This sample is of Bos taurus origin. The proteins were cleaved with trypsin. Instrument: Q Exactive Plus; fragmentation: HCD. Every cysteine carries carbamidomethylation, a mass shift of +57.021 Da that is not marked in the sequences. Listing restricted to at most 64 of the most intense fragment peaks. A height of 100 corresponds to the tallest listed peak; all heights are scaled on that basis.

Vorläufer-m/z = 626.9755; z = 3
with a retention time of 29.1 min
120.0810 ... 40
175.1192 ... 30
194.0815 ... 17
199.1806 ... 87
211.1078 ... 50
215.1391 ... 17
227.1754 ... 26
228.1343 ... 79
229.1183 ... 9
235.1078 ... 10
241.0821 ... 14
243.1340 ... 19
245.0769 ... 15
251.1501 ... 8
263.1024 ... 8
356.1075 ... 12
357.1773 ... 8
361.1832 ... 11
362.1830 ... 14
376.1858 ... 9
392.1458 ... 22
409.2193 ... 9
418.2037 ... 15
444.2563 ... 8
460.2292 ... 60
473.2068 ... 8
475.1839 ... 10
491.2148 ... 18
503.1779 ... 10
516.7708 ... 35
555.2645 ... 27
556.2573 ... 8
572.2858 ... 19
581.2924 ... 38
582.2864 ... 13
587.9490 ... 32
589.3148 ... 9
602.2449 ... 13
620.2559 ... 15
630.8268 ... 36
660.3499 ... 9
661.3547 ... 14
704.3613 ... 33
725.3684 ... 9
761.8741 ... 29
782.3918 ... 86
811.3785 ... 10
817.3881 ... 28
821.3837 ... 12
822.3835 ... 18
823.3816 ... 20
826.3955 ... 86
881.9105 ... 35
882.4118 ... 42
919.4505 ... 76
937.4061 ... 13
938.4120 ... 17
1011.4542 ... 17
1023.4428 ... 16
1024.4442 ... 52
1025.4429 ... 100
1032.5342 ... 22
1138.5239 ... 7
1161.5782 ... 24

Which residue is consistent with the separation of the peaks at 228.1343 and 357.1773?
The spacing comes out at 129.0430. That corresponds to glutamate (E), residue mass 129.0426.

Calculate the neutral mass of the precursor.
1877.905 Da [(m/z − 1.00728) × 3].

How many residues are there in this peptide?
15 residues long.

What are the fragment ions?
175.1192 (y1), 418.2037 (y3), 555.2645 (y4), 725.3684 (y5), 782.3918 (y6), 919.4505 (y7), 460.2292 (y7^2+), 1032.5342 (y8), 516.7708 (y8^2+), 1161.5782 (y9), 581.2924 (y9^2+), 630.8268 (y10^2+), 704.3613 (y11^2+), 761.8741 (y12^2+), 826.3955 (y13^2+), 228.1343 (b2), 357.1773 (b3), 572.2858 (y9-H2O^2+), 817.3881 (y13-H2O^2+), 881.9105 (y14-NH3^2+), 211.1078 (b2-NH3), 602.2449 (b5-NH3), 215.1391 (internal-EI-CO), 229.1183 (internal-VE), 235.1078 (internal-DF-CO), 243.1340 (internal-EI), 245.0769 (internal-ED), 251.1501 (internal-IH), 263.1024 (internal-DF), 376.1858 (internal-FVE), 392.1458 (internal-EDF), 491.2148 (internal-EDFV), 120.0810 (imm. F), 882.4118 (y14-NH3^2+ M+1)

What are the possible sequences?
1) VQEDFVEIHGK(ac)HNER (confidence 90%)

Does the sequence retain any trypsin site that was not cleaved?
Missed cleavages: none.

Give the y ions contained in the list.
y1, y3, y4, y5, y6, y7, y8, y9, y10, y11, y12 and y13.

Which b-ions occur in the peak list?
b2 and b3.